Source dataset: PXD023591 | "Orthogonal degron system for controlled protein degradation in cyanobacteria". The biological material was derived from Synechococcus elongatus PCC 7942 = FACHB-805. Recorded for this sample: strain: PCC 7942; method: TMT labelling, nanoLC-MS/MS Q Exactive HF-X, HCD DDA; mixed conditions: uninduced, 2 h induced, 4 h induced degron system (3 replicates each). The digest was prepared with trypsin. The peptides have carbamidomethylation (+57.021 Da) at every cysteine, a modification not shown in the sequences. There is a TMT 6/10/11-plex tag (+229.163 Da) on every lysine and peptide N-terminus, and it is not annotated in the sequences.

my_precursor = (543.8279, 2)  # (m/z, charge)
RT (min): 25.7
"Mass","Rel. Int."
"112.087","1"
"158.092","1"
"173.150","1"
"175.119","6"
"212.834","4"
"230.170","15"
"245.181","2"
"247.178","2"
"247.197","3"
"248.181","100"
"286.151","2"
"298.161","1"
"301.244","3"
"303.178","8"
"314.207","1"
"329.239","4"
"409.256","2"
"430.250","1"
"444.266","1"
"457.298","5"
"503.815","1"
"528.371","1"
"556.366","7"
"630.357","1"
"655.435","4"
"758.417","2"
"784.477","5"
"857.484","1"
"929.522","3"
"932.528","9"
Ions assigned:
- 175.119: y1 +R
- 303.178: y2 +Q
- 630.357: y5 +VVE
- 758.417: y6 +Q
- 329.239: b1 +V
- 457.298: b2 +Q
- 556.366: b3 +V
- 655.435: b4 +V
- 784.477: b5 +E
- 158.092: y1-17
- 286.151: y2-17
- 301.244: a1
- 528.371: a3
- 112.087: imm(R-17)
- 230.170: whole tag
First choice: VQVVEQR
Match probability: 0.99
PTMs: only the fixed ones
Molecular formula: C44[13C]4H84N13[15N]O14
Calculated monoisotopic mass: 1085.6396 Da
Matched intensity: 33%
Bond coverage: 6 of 6
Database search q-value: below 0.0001
Source protein: Mg-protoporphyrin IX chelatase (Synpcc7942_0583, Q31QQ4)
Species: Synechococcus elongatus
Residues whose order the peaks leave open: none